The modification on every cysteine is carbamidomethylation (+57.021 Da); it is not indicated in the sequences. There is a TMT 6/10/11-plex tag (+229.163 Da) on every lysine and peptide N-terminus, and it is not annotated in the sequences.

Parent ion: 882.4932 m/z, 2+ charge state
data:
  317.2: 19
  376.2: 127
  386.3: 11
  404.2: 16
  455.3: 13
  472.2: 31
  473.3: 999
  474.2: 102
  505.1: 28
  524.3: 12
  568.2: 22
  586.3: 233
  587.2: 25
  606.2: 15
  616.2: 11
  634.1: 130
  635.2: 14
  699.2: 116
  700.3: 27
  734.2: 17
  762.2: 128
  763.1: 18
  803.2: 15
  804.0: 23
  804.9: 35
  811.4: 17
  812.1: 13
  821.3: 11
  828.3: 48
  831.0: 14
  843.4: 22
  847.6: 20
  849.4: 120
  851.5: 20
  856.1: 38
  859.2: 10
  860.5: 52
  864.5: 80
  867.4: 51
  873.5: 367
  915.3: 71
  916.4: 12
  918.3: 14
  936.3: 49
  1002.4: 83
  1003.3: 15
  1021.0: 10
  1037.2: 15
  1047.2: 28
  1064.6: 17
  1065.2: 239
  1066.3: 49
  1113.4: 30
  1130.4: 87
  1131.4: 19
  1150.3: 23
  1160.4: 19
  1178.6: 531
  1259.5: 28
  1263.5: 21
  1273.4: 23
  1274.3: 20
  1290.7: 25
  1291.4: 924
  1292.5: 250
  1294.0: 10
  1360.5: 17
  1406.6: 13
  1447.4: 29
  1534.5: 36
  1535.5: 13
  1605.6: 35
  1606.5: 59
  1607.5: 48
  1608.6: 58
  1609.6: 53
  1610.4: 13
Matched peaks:
| m/z | ion |
|---|---|
| 376.2 | y_1 |
| 473.3 | y_2 |
| 586.3 | y_3 |
| 699.2 | y_4 |
| 828.3 | y_5 |
| 915.3 | y_6 |
| 1002.4 | y_7 |
| 1130.4 | y_8 |
| 1259.5 | y_9 |
| 1447.4 | y_11 |
| 505.1 | b_3 |
| 634.1 | b_4 |
| 762.2 | b_5 |
| 849.4 | b_6 |
| 936.3 | b_7 |
| 1065.2 | b_8 |
| 1178.6 | b_9 |
| 1291.4 | b_10 |
| 568.2 | y_3-H2O |
| 1113.4 | y_8-NH3 |
| 1047.2 | b_8-H2O |
| 1273.4 | b_10-H2O |
| 1150.3 | a_9 |
| 1263.5 | a_10 |
| 873.5 | parent-H2O++ |
| 474.2 | y_2 isotope |
| 587.2 | y_3 isotope |
| 635.2 | b_4 isotope |
| 700.3 | y_4 isotope |
| 763.1 | b_5 isotope |
| 916.4 | y_6 isotope |
| 1003.3 | y_7 isotope |
| 1066.3 | b_8 isotope |
| 1131.4 | y_8 isotope |
| 1274.3 | b_10-H2O isotope |
| 1292.5 | b_10 isotope |
Potential peptides:
#1 SSTEQSSEILPK [0.99]
Mods: only the fixed ones
Monoisotopic mass: 1762.9718 Da
Cleavages seen: 10 of 11
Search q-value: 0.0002
Measured neutral mass: 1762.972 Da

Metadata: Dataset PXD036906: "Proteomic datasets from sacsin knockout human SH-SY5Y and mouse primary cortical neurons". This one is from Mus musculus. Digestion protease: trypsin. Fragment ions were generated by CID. Low-resolution MS/MS; allow 0.5 m/z on fragment masses.